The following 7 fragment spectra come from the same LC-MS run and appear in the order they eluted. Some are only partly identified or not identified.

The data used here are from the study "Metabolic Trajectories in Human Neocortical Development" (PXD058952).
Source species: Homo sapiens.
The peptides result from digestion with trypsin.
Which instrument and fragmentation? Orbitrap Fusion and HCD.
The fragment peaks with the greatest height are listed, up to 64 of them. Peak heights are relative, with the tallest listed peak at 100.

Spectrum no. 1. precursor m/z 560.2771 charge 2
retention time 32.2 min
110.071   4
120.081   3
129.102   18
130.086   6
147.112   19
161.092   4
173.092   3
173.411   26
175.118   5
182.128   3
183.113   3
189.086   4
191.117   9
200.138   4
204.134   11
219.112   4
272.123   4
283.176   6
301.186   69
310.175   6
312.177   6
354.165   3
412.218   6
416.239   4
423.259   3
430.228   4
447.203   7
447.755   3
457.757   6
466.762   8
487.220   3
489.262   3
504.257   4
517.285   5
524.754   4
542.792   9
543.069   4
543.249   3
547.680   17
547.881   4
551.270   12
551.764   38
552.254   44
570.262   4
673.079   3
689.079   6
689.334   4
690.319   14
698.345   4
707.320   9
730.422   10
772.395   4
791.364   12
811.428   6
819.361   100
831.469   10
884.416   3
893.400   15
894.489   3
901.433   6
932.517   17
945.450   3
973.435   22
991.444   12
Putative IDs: {"AFERGEEPGK": 0.99}
Formula: C48H74N14O17 | Theoretical neutral mass: 1118.5356 Da | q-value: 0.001
Labelled peaks:
110.071   4 <unassigned>
120.081   3 <imm. F>
129.102   18 <y1-H2O>
130.086   6 <y1-NH3>
147.112   19 <y1>
161.092   4 <unassigned>
173.092   3 <unassigned>
173.411   26 <unassigned>
175.118   5 <unassigned>
182.128   3 <unassigned>
183.113   3 <unassigned>
189.086   4 <unassigned>
191.117   9 <a2>
200.138   4 <unassigned>
204.134   11 <y2>
219.112   4 <b2>
272.123   4 <unassigned>
283.176   6 <y3-H2O>
301.186   69 <y3>
310.175   6 <unassigned>
312.177   6 <unassigned>
354.165   3 <unassigned>
412.218   6 <y4-H2O>
416.239   4 <unassigned>
423.259   3 <unassigned>
430.228   4 <y4>
447.203   7 <unassigned>
447.755   3 <unassigned>
457.757   6 <unassigned>
466.762   8 <unassigned>
487.220   3 <b9++>
489.262   3 <unassigned>
504.257   4 <b4>
517.285   5 <unassigned>
524.754   4 <y9++>
542.792   9 <unassigned>
543.069   4 <unassigned>
543.249   3 <unassigned>
547.680   17 <unassigned>
547.881   4 <unassigned>
551.270   12 <p-H2O++>
551.764   38 <p-NH3++>
552.254   44 <unassigned>
570.262   4 <unassigned>
673.079   3 <unassigned>
689.079   6 <unassigned>
689.334   4 <unassigned>
690.319   14 <b6>
698.345   4 <unassigned>
707.320   9 <unassigned>
730.422   10 <unassigned>
772.395   4 <y7>
791.364   12 <a7>
811.428   6 <unassigned>
819.361   100 <b7>
831.469   10 <unassigned>
884.416   3 <y8-NH3>
893.400   15 <unassigned>
894.489   3 <unassigned>
901.433   6 <y8>
932.517   17 <unassigned>
945.450   3 <unassigned>
973.435   22 <b9>
991.444   12 <unassigned>

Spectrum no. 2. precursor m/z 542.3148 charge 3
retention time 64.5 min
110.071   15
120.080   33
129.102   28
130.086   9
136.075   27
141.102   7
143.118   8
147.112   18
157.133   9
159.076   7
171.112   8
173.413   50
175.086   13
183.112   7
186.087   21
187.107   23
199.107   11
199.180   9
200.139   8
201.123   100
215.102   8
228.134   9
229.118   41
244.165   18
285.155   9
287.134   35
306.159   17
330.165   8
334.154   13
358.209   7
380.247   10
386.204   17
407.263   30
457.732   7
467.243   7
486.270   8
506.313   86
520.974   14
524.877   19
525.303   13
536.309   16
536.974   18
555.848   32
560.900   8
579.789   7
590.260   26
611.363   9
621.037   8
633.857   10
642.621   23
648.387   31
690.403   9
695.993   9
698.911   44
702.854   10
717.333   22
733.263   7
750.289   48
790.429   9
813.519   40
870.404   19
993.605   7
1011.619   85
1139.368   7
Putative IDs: {"DLTGQVPTPVVK[+14.0157]QTK": 0.35}
Labelled peaks:
110.071   15 <unassigned>
120.080   33 <unassigned>
129.102   28 <y1-H2O>
130.086   9 <y1-NH3>
136.075   27 <unassigned>
141.102   7 <unassigned>
143.118   8 <unassigned>
147.112   18 <y1>
157.133   9 <unassigned>
159.076   7 <TG internal>
171.112   8 <PT-CO internal>
173.413   50 <unassigned>
175.086   13 <unassigned>
183.112   7 <unassigned>
186.087   21 <GQ internal>
187.107   23 <unassigned>
199.107   11 <PT internal>
199.180   9 <unassigned>
200.139   8 <QV-CO internal>
201.123   100 <a2>
215.102   8 <unassigned>
228.134   9 <QV internal>
229.118   41 <b2>
244.165   18 <unassigned>
285.155   9 <GQV internal>
287.134   35 <TGQ internal>
306.159   17 <unassigned>
330.165   8 <b3>
334.154   13 <unassigned>
358.209   7 <y3-H2O>
380.247   10 <unassigned>
386.204   17 <TGQV internal>
407.263   30 <y7++>
457.732   7 <unassigned>
467.243   7 <unassigned>
486.270   8 <unassigned>
506.313   86 <y9++>
520.974   14 <unassigned>
524.877   19 <unassigned>
525.303   13 <unassigned>
536.309   16 <p-H2O+++>
536.974   18 <unassigned>
555.848   32 <y10++>
560.900   8 <unassigned>
579.789   7 <unassigned>
590.260   26 <unassigned>
611.363   9 <y11-NH3++>
621.037   8 <unassigned>
633.857   10 <unassigned>
642.621   23 <unassigned>
648.387   31 <y12++>
690.403   9 <y13-NH3++>
695.993   9 <unassigned>
698.911   44 <y13++>
702.854   10 <unassigned>
717.333   22 <unassigned>
733.263   7 <unassigned>
750.289   48 <unassigned>
790.429   9 <unassigned>
813.519   40 <y7>
870.404   19 <unassigned>
993.605   7 <y9-H2O>
1011.619   85 <y9>
1139.368   7 <unassigned>

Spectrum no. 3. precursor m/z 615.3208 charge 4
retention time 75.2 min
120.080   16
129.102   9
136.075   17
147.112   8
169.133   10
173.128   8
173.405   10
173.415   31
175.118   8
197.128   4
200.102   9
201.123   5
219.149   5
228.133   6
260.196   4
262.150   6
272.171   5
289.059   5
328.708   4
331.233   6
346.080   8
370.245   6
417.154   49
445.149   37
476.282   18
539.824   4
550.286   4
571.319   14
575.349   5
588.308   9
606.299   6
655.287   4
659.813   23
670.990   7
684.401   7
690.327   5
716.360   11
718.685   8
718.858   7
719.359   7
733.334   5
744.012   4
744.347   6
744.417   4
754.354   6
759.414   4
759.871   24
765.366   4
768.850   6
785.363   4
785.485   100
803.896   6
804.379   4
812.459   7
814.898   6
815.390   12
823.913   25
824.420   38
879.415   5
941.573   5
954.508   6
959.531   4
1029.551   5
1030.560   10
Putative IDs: {"KQISNLQQSISDAEQRGEN[+0.9840]ALK": 0.80, "KQISNLQQSISDAEQ[+0.9840]RGENALK": 0.10}
Same sequence; the site is what is uncertain.
Labelled peaks under the best match:
120.080   16 <b2-H2O++>
129.102   9 <y1-H2O>
136.075   17 <unassigned>
147.112   8 <y1>
169.133   10 <unassigned>
173.128   8 <unassigned>
173.405   10 <unassigned>
173.415   31 <unassigned>
175.118   8 <unassigned>
197.128   4 <unassigned>
200.102   9 <unassigned>
201.123   5 <unassigned>
219.149   5 <unassigned>
228.133   6 <unassigned>
260.196   4 <y2>
262.150   6 <unassigned>
272.171   5 <unassigned>
289.059   5 <unassigned>
328.708   4 <unassigned>
331.233   6 <y3>
346.080   8 <unassigned>
370.245   6 <b3>
417.154   49 <unassigned>
445.149   37 <unassigned>
476.282   18 <unassigned>
539.824   4 <unassigned>
550.286   4 <unassigned>
571.319   14 <b5>
575.349   5 <unassigned>
588.308   9 <unassigned>
606.299   6 <unassigned>
655.287   4 <unassigned>
659.813   23 <y12++>
670.990   7 <unassigned>
684.401   7 <b6>
690.327   5 <unassigned>
716.360   11 <y13++>
718.685   8 <unassigned>
718.858   7 <unassigned>
719.359   7 <unassigned>
733.334   5 <unassigned>
744.012   4 <unassigned>
744.347   6 <unassigned>
744.417   4 <unassigned>
754.354   6 <unassigned>
759.414   4 <unassigned>
759.871   24 <y14++>
765.366   4 <unassigned>
768.850   6 <unassigned>
785.363   4 <unassigned>
785.485   100 <unassigned>
803.896   6 <unassigned>
804.379   4 <unassigned>
812.459   7 <b7>
814.898   6 <y15-H2O++>
815.390   12 <y15-NH3++>
823.913   25 <unassigned>
824.420   38 <unassigned>
879.415   5 <y16-NH3++>
941.573   5 <unassigned>
954.508   6 <unassigned>
959.531   4 <unassigned>
1029.551   5 <unassigned>
1030.560   10 <unassigned>

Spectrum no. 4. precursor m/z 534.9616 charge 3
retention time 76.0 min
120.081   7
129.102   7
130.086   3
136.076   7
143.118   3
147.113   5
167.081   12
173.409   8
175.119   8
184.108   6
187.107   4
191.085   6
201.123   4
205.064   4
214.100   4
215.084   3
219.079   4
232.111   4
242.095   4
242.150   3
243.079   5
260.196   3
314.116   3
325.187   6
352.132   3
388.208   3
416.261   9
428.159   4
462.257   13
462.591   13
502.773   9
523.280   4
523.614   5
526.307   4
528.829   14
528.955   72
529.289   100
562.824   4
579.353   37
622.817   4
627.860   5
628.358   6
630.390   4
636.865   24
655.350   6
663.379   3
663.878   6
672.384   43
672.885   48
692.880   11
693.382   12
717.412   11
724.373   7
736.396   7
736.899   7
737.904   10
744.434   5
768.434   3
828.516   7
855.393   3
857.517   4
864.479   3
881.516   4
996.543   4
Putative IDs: {"QMADTGK[+14.0157]LNTLLQR": 0.90}
Formula: C67H119N21O22S | Theoretical neutral mass: 1601.8559 Da | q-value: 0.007
Labelled peaks:
120.081   7 <unassigned>
129.102   7 <unassigned>
130.086   3 <unassigned>
136.076   7 <unassigned>
143.118   3 <unassigned>
147.113   5 <unassigned>
167.081   12 <unassigned>
173.409   8 <unassigned>
175.119   8 <y1>
184.108   6 <unassigned>
187.107   4 <unassigned>
191.085   6 <unassigned>
201.123   4 <unassigned>
205.064   4 <unassigned>
214.100   4 <unassigned>
215.084   3 <unassigned>
219.079   4 <unassigned>
232.111   4 <a2>
242.095   4 <b2-H2O>
242.150   3 <LQ internal>
243.079   5 <b2-NH3>
260.196   3 <unassigned>
314.116   3 <b3-NH3>
325.187   6 <unassigned>
352.132   3 <unassigned>
388.208   3 <unassigned>
416.261   9 <y3>
428.159   4 <b4-H2O>
462.257   13 <unassigned>
462.591   13 <unassigned>
502.773   9 <unassigned>
523.280   4 <unassigned>
523.614   5 <unassigned>
526.307   4 <unassigned>
528.829   14 <y9++>
528.955   72 <p-H2O+++>
529.289   100 <p-H2O+++ isotope>
562.824   4 <unassigned>
579.353   37 <y10++>
622.817   4 <unassigned>
627.860   5 <y11-H2O++>
628.358   6 <y11-NH3++>
630.390   4 <y5>
636.865   24 <y11++>
655.350   6 <unassigned>
663.379   3 <y12-H2O++>
663.878   6 <unassigned>
672.384   43 <y12++>
672.885   48 <y12++ isotope>
692.880   11 <unassigned>
693.382   12 <unassigned>
717.412   11 <unassigned>
724.373   7 <unassigned>
736.396   7 <unassigned>
736.899   7 <unassigned>
737.904   10 <y13++>
744.434   5 <y6>
768.434   3 <unassigned>
828.516   7 <unassigned>
855.393   3 <unassigned>
857.517   4 <y7>
864.479   3 <unassigned>
881.516   4 <unassigned>
996.543   4 <unassigned>

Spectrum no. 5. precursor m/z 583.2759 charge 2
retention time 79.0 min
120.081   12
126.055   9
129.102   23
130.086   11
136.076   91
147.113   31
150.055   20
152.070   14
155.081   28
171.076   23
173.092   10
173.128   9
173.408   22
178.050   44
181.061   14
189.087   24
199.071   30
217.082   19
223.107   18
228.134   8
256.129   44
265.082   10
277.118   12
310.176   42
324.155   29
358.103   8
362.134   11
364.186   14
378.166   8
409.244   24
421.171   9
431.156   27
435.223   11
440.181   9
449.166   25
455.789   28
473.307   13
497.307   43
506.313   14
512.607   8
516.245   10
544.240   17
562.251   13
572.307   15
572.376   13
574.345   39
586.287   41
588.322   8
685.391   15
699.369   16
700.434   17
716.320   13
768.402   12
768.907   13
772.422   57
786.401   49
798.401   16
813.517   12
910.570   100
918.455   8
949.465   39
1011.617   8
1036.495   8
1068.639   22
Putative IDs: unassigned

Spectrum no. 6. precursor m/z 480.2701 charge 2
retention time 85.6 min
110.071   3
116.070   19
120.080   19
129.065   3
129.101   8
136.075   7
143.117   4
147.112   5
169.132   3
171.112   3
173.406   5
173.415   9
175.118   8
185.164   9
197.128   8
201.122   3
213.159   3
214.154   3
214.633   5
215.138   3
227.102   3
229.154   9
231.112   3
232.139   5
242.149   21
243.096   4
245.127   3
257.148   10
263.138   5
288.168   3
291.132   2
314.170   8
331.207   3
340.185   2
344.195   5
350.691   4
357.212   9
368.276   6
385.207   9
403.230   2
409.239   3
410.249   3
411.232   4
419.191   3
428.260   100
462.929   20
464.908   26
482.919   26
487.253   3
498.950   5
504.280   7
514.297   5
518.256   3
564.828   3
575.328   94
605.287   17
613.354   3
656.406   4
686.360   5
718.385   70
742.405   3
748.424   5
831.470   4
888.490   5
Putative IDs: {"K[+27.9949]DLFPVGR": 0.80}
Labelled peaks:
110.071   3 <unassigned>
116.070   19 <unassigned>
120.080   19 <imm. F>
129.065   3 <unassigned>
129.101   8 <a1>
136.075   7 <unassigned>
143.117   4 <unassigned>
147.112   5 <unassigned>
169.132   3 <PV-CO internal>
171.112   3 <unassigned>
173.406   5 <unassigned>
173.415   9 <unassigned>
175.118   8 <y1>
185.164   9 <unassigned>
197.128   8 <PV internal>
201.122   3 <unassigned>
213.159   3 <unassigned>
214.154   3 <unassigned>
214.633   5 <y4++>
215.138   3 <y4++ isotope>
227.102   3 <unassigned>
229.154   9 <unassigned>
231.112   3 <unassigned>
232.139   5 <y2>
242.149   21 <unassigned>
243.096   4 <unassigned>
245.127   3 <FP internal>
257.148   10 <unassigned>
263.138   5 <unassigned>
288.168   3 <y5++>
291.132   2 <unassigned>
314.170   8 <unassigned>
331.207   3 <y3>
340.185   2 <unassigned>
344.195   5 <FPV internal>
350.691   4 <unassigned>
357.212   9 <a3>
368.276   6 <unassigned>
385.207   9 <b3>
403.230   2 <unassigned>
409.239   3 <unassigned>
410.249   3 <y4-H2O>
411.232   4 <y4-NH3>
419.191   3 <unassigned>
428.260   100 <y4>
462.929   20 <unassigned>
464.908   26 <unassigned>
482.919   26 <unassigned>
487.253   3 <unassigned>
498.950   5 <unassigned>
504.280   7 <unassigned>
514.297   5 <unassigned>
518.256   3 <unassigned>
564.828   3 <unassigned>
575.328   94 <y5>
605.287   17 <unassigned>
613.354   3 <unassigned>
656.406   4 <unassigned>
686.360   5 <unassigned>
718.385   70 <unassigned>
742.405   3 <unassigned>
748.424   5 <unassigned>
831.470   4 <unassigned>
888.490   5 <unassigned>

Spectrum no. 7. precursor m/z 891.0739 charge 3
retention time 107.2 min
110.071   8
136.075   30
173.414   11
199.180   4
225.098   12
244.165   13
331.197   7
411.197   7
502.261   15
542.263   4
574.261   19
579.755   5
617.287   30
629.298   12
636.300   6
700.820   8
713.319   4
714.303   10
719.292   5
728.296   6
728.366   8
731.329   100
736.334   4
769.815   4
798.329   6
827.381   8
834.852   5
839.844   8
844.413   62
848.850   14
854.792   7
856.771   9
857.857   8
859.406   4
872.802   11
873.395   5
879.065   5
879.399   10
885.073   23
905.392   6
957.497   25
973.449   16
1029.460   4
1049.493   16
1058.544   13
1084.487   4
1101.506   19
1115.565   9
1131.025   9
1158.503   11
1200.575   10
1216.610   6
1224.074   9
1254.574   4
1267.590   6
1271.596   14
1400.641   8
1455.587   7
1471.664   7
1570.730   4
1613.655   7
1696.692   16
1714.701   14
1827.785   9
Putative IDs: no confident match